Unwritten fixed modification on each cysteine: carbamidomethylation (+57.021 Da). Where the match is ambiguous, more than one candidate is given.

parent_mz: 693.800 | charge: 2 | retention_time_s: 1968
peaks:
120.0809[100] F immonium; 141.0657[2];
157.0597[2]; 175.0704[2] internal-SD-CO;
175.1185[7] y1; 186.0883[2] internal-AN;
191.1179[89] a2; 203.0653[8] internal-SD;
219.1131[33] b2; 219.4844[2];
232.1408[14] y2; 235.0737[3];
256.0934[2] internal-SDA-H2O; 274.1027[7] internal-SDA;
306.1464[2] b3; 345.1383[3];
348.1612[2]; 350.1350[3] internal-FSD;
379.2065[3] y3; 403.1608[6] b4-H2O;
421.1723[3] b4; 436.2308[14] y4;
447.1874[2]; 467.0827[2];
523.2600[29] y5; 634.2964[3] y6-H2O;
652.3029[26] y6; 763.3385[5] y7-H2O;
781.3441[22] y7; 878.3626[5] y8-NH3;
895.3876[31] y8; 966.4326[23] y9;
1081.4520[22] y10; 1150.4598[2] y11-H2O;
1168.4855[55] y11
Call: AFSDANEESGFGR (prob. 99%)
Modified residues: none | Monoisotopic mass: 1385.5848 Da | Matched intensity: 97% | Bond coverage: 11 of 12 | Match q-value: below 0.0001 | Observed mass: 1385.585 Da | Residues the ladder does not order: A1-F2

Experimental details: Taxonomy: Microbacterium sp. Sample conditions: strain: HG3. The peptides come from proteins digested with trypsin. Measurements were performed with Q Exactive HF as the instrument.